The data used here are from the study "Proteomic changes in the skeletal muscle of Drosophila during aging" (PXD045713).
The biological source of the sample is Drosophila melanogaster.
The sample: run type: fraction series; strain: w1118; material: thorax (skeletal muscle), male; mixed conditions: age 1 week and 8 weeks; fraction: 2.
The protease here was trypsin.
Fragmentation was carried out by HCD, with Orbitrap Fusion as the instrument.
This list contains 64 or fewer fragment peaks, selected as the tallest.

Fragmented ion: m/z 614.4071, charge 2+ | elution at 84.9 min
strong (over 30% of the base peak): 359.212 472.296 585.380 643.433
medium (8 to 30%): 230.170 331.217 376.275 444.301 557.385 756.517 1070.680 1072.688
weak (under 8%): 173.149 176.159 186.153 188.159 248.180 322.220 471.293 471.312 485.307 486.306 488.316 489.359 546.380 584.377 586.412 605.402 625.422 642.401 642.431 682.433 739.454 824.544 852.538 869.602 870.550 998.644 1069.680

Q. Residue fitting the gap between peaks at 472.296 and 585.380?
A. It works out to 113.084, which fits leucine or isoleucine (L/I) (residue mass 113.084).

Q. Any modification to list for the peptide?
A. Yes, this peptide carries a TMT 6/10/11-plex tag on the N-terminus and a TMT 6/10/11-plex tag on K7.

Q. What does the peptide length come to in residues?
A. The peptide has 7 residues.

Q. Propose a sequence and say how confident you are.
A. (tmt)-ELLPGLK(tmt)
Est. probability: 99%

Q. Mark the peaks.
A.
  643.43 y(4)
  585.38 b(3)
  472.30 b(2)
  359.21 b(1)
  230.17 whole tag
  376.28 y(1)
  756.52 y(5)
  557.39 a(3)
  444.30 a(2)
  331.22 a(1)
  869.60 y(6)
  546.38 y(3)
  489.36 y(2)
  739.45 b(5)
  852.54 b(6)
  605.40 p-H2O^2
  824.54 a(6)
  322.22 y(4)^2
  682.43 b(4)
  625.42 y(4)-H2O

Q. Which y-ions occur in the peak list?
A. y1, y2, y3, y4, y5 and y6.

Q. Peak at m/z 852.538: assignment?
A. The ion b(6) gives the peak at m/z 852.538; it corresponds to the first 6 residues (ELLPGL), charge 1+.